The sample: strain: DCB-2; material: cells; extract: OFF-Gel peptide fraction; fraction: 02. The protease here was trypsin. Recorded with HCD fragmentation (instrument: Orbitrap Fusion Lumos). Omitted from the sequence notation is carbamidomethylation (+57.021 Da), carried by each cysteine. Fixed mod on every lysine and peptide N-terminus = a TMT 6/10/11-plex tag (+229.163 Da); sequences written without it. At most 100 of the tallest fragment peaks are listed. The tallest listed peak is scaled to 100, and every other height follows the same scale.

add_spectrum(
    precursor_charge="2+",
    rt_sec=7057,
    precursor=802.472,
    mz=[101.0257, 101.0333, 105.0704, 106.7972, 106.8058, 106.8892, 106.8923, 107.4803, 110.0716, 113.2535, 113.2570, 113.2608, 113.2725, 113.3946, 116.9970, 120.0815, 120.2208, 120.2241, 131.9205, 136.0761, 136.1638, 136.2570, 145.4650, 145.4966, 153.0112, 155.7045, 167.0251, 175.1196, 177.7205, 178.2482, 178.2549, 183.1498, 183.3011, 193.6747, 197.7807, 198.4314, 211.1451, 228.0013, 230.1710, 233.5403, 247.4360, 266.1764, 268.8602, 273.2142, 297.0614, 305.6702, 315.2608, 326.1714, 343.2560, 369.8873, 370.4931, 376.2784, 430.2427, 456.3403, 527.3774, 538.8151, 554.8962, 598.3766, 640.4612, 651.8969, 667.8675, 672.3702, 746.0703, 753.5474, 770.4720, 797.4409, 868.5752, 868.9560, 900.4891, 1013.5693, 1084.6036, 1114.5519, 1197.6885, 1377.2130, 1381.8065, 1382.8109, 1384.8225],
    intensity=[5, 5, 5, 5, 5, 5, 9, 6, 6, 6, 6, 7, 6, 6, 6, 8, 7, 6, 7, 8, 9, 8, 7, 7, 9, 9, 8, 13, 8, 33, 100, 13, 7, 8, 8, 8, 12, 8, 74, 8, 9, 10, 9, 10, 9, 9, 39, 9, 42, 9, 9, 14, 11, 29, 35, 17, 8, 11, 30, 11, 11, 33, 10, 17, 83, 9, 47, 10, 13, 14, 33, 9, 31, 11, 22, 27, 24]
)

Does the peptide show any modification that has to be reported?
Yes, the peptide bears oxidation on M11.

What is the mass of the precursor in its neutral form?
It is 1602.929 Da, since (m/z − 1.00728) × 2 gives that value.

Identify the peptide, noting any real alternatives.
IIAILDLETAM(ox)R, probability 99%

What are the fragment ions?
770.4720 (p-CH4SO++); 230.1710 (tag ion); 868.5752 (b6); 343.2560 (b1); 315.2608 (a1); 527.3774 (b3); 1084.6036 (y10-CH4SO); 672.3702 (y6-CH4SO); 1197.6885 (y11-CH4SO); 640.4612 (b4); 456.3403 (b2); 753.5474 (b5); 1013.5693 (y9-CH4SO); 175.1196 (y1); 430.2427 (y4-CH4SO)